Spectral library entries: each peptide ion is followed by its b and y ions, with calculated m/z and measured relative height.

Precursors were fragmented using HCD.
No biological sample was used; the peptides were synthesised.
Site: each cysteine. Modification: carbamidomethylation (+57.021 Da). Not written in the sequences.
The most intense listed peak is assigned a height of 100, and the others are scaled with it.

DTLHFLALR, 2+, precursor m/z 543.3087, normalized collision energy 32
175.1190 [15.5%] <y1>,
217.0819 [15.2%] <b2>,
288.2030 [3.7%] <y2>,
310.2000 [0.1%] <y5^2>,
330.1660 [0.7%] <b3>,
359.2401 [12.8%] <y3>,
378.7294 [100.0%] <y6^2>,
435.2714 [18.1%] <y7^2>,
467.2249 [18.3%] <b4>,
472.3242 [37.1%] <y4>,
485.7953 [9.2%] <y8^2>,
614.2933 [6.8%] <b5>,
619.3926 [87.8%] <y5>,
727.3774 [3.0%] <b6>,
756.4515 [46.4%] <y6>,
798.4145 [3.6%] <b7>,
869.5356 [7.7%] <y7>,
911.4985 [0.7%] <b8>,
970.5833 [0.2%] <y8>

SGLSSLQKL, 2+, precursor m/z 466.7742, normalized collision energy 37
132.1019 [10.1%] <y1>,
145.0608 [35.0%] <b2>,
251.1734 [1.0%] <y4^2>,
258.1448 [42.7%] <b3>,
260.1969 [100.0%] <y2>,
345.1768 [11.6%] <b4>,
388.2554 [19.8%] <y3>,
432.2089 [2.8%] <b5>,
501.3395 [11.8%] <y4>,
545.2930 [2.8%] <b6>,
588.3715 [24.3%] <y5>,
675.4036 [54.8%] <y6>,
788.4876 [4.7%] <y7>,
845.5091 [4.3%] <y8>

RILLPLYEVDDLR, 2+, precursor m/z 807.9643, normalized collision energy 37
175.1190 [18.8%] <y1>,
270.1924 [2.6%] <b2>,
288.2030 [100.0%] <y2>,
353.7523 [0.2%] <b6^2>,
383.2765 [2.9%] <b3>,
403.2299 [13.8%] <y3>,
435.2840 [0.4%] <b7^2>,
496.3606 [7.9%] <b4>,
499.8053 [0.7%] <b8^2>,
518.2569 [1.1%] <y4>,
560.2877 [0.6%] <y9^2>,
593.4133 [0.5%] <b5>,
616.8297 [0.2%] <y10^2>,
617.3253 [4.0%] <y5>,
706.4974 [6.2%] <b6>,
746.3679 [1.3%] <y6>,
869.5607 [3.3%] <b7>,
909.4312 [2.5%] <y7>,
998.6033 [7.8%] <b8>,
1022.5153 [1.4%] <y8>,
1097.6718 [1.3%] <b9>,
1119.5681 [13.7%] <y9>,
1212.6987 [11.9%] <b10>,
1232.6521 [2.8%] <y10>,
1327.7256 [33.8%] <b11>,
1345.7362 [4.0%] <y11>,
1440.8097 [0.9%] <b12>,
1458.8203 [4.2%] <y12>

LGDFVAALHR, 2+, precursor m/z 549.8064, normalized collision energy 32
171.1128 [7.7%] <b2>,
175.1190 [11.5%] <y1>,
284.1717 [1.4%] <y5^2>,
286.1397 [35.6%] <b3>,
312.1779 [10.0%] <y2>,
333.7059 [3.3%] <y6^2>,
407.2401 [5.6%] <y7^2>,
425.2619 [12.1%] <y3>,
433.2082 [9.7%] <b4>,
464.7536 [5.8%] <y8^2>,
493.2643 [11.3%] <y9^2>,
496.2990 [27.3%] <y4>,
532.2766 [3.7%] <b5>,
567.3362 [100.0%] <y5>,
603.3137 [1.1%] <b6>,
666.4045 [43.3%] <y6>,
674.3508 [1.5%] <b7>,
787.4349 [0.5%] <b8>,
813.4730 [14.3%] <y7>,
924.4938 [0.8%] <b9>,
928.4999 [10.3%] <y8>,
985.5214 [16.0%] <y9>

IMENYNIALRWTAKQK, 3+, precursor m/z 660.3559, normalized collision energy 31
147.1128 [33.7%] <y1>,
245.1318 [19.5%] <b2>,
275.1714 [7.0%] <y2>,
381.2189 [7.8%] <y6^2>,
474.3035 [4.5%] <y4>,
551.3300 [8.5%] <y9^2>,
664.8935 [10.4%] <y11^2>,
746.4252 [11.9%] <y12^2>,
803.4467 [32.7%] <y13^2>,
867.9680 [100.0%] <y14^2>,
933.4882 [52.9%] <y15^2>